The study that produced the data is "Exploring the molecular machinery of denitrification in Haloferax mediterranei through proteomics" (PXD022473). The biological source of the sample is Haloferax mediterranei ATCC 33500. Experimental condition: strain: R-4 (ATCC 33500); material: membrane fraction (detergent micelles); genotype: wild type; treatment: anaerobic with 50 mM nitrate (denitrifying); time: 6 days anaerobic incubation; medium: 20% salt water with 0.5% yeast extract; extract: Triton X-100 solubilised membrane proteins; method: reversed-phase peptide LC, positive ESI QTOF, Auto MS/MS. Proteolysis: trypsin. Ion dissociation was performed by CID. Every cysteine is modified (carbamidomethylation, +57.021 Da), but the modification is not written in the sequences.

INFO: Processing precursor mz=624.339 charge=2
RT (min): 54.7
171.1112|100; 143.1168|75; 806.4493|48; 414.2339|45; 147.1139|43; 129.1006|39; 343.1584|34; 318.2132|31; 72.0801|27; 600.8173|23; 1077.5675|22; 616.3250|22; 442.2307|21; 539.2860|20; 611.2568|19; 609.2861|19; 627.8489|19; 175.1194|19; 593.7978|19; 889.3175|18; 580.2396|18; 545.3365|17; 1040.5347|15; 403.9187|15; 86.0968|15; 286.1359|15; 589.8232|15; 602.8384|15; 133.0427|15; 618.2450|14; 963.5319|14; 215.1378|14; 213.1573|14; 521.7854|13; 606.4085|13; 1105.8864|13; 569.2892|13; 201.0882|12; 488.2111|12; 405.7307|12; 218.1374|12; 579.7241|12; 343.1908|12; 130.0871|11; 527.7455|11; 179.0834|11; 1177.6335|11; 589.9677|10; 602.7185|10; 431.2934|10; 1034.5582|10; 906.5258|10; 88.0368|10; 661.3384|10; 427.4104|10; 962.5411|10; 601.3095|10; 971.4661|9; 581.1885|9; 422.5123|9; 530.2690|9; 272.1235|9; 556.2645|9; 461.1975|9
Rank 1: AVDGVNFNIK[Carbamyl]K
Estimated confidence: 90%
Chemical formula: C55H90N16O17
Calculated mass: 1246.6670 Da
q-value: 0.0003
Stretches of unproven order: A1-V2
Ion assignments: 147.1139 is y(1) +K, 318.2132 is y(2) +K[Carbamyl], 431.2934 is y(3) +I, 545.3365 is y(4) +N, 806.4493 is y(6) +NF, 962.5411 is y(8) +GV, 1077.5675 is y(9) +D, 539.2860 is y(9)²⁺, 171.1112 is b(2) +AV, 286.1359 is b(3) +D, 343.1584 is b(4) +G, 442.2307 is b(5) +V, 556.2645 is b(6) +N, 129.1006 is y(1)-H2O, 130.0871 is y(1)-NH3, 143.1168 is a(2), 414.2339 is a(5), 272.1235 is internal VDG, 72.0801 is imm(V), 86.0968 is imm(L/I)